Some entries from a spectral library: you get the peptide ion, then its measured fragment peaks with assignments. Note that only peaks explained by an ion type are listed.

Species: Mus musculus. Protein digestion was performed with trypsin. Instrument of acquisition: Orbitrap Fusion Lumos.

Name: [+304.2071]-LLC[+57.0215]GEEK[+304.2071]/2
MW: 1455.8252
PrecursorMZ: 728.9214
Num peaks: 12
305.216 608 cleaved tag
390.306 475 a1
418.302 999 b1
451.323 621 y1
531.385 324 b2
580.363 288 y2
691.416 283 b3
766.435 217 y4
877.481 177 b5
926.465 341 y5
1006.514 153 b6
1039.549 301 y6
Confidence: 99%